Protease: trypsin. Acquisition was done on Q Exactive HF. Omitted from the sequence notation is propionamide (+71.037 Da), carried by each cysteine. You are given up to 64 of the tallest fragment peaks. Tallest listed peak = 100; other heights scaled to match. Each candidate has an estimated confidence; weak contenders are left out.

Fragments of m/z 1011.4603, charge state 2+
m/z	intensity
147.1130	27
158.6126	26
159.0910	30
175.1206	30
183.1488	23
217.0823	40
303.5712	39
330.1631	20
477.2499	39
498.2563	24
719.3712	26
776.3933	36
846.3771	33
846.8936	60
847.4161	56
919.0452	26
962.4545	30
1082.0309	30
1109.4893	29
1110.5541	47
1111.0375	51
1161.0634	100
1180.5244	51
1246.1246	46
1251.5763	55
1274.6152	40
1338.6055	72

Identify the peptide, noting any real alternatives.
{"TDLPAWSAAM[+15.9949]DAGLEAMQK": 0.90}

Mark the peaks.
147.1130	y1
159.0910	imm. W
217.0823	b2
330.1631	b3
477.2499	y4
498.2563	b5
719.3712	y6
776.3933	y7
846.8936	y16(2+)
962.4545	y9
1109.4893	y10
1180.5244	y11
1251.5763	y12
1338.6055	y13

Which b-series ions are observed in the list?
b2, b3 and b5.

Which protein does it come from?
Triokinase/FMN cyclase (TKFC, Q58DK4), residues 466 to 484.

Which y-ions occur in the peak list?
y1, y4, y6, y7, y9, y10, y11, y12, y13 and y16.

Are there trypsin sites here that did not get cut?
There are none.